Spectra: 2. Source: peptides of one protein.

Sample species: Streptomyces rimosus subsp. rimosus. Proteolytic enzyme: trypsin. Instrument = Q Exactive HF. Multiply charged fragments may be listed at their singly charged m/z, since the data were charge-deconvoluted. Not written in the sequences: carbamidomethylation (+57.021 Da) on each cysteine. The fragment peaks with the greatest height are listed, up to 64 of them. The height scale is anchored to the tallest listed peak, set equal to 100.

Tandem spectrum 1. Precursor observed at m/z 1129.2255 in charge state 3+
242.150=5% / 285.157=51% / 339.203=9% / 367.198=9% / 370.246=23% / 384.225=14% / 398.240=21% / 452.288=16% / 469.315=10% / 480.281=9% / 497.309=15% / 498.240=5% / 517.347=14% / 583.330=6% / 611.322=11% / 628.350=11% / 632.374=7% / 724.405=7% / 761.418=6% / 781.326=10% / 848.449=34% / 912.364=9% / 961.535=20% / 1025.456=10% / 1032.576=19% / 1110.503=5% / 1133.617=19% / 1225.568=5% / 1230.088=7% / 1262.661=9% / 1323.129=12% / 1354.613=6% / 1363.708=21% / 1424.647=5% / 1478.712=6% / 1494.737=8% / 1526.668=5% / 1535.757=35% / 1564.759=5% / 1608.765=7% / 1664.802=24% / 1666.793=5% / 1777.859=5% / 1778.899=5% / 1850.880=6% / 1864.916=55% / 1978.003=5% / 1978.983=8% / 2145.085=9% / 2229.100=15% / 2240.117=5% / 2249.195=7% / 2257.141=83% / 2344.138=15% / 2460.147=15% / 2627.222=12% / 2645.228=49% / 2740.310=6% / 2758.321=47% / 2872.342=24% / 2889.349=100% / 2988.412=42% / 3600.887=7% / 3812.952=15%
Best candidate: LGNLVMLWDDNHISIEGDTETAISEDTIKR
Conf.: very high
Runners-up: none close
Peaks accounted for: 285.157 b3, 370.246 a4, 384.225 internal GNLV, 398.240 b4, 469.315 a5, 480.281 b5-NH3, 497.309 b5, 517.347 y4, 611.322 b6-NH3, 628.350 b6, 632.374 y5, 724.405 b7-NH3, 761.418 y6, 848.449 y7, 961.535 y8, 1032.576 y9, 1133.617 y10, 1230.088 y22^2, 1262.661 y11, 1323.129 y23^2, 1363.708 y12, 1535.757 y14, 1664.802 y15, 1864.916 y17, 1978.003 y18, 2229.100 y20, 2344.138 y21, 2627.222 y23-H2O, 2645.228 y23, 2740.310 y24-H2O, 2758.321 y24, 2872.342 y25-NH3, 2889.349 y25, 2988.412 y26

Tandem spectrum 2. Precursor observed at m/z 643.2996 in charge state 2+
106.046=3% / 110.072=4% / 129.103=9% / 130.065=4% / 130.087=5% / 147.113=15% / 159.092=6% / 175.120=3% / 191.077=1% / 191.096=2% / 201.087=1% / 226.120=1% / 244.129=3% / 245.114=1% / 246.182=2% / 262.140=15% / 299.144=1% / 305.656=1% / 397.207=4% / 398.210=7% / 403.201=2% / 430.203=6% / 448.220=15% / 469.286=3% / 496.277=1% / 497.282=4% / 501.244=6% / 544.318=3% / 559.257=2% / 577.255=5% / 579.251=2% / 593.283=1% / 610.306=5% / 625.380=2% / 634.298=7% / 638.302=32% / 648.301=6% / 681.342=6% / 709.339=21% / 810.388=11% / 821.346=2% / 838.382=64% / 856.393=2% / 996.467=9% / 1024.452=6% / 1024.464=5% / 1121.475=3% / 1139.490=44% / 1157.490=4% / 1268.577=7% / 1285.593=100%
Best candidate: RGSEAHAEWDK
Conf.: very high
Runners-up: none close
Peaks accounted for: 110.072 immonium H, 129.103 y1-H2O, 130.087 y1-NH3, 147.113 y1, 159.092 immonium W, 201.087 internal EA, 244.129 y2-H2O, 245.114 y2-NH3, 262.140 y2, 430.203 b4, 448.220 y3, 501.244 b5, 559.257 y4-H2O, 610.306 a6, 634.298 parent-H2O^2, 638.302 b6, 648.301 y5, 681.342 a7, 709.339 b7, 810.388 a8, 838.382 b8, 856.393 y7, 996.467 a9, 1024.464 b9, 1121.475 b10-H2O, 1139.490 b10, 1285.593 parent

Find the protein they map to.
Transketolase (tkt, A0ABY3Z9W4).

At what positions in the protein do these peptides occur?
LGNLVMLWDDNHISIEGDTETAISEDTIKR (190-219), RGSEAHAEWDK (320-330).

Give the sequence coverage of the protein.
41 of 692 residues, which is 6%.